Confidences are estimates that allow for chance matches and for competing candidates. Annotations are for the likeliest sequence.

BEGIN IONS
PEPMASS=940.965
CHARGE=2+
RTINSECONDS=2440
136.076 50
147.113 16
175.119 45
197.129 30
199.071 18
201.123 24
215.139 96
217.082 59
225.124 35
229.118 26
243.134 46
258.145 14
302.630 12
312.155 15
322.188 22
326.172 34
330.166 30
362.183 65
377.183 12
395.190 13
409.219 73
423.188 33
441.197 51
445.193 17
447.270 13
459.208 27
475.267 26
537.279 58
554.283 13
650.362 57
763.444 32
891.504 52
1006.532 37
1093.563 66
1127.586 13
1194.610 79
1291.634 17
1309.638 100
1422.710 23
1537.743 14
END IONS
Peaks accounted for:
  175.119 y1 +R
  322.188 y2 +F
  409.219 y3 +S
  537.279 y4 +Q
  650.362 y5 +L
  763.444 y6 +L
  891.504 y7 +Q
  1006.532 y8 +D
  1093.563 y9 +S
  1194.610 y10 +T
  1309.638 y11 +D
  1422.710 y12 +L
  1537.743 y13 +D
  243.134 b2 +EL
  459.208 b4 +TD
  1291.634 y11-H2O
  225.124 b2-H2O
  326.172 b3-H2O
  441.197 b4-H2O
  554.283 b5-H2O
  215.139 a2
  199.071 internal-TD-H2O
  201.123 internal-DL-CO
  217.082 internal-TD
  229.118 internal-DL
  312.155 internal-LTD-H2O
  330.166 internal-LTD
  445.193 internal-TDLD
Leading candidate: ELTDLDTSDQLLQSFR, probability 0.99
Modifications: none
Calculated mass: 1879.9163 Da
Matched intensity: 80%
Cleavages seen: 14 of 15
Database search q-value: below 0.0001
Taxon: Echinococcus multilocularis
Measured neutral mass: 1879.915 Da
Residues whose order the peaks leave open: E1-L2

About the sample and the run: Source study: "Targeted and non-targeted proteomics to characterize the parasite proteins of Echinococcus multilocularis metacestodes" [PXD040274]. Sample species: Echinococcus multilocularis. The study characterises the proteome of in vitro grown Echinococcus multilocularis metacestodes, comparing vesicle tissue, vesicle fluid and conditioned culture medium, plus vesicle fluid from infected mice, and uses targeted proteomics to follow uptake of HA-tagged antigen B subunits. Protein cleavage by trypsin. Which fragmentation method? HCD.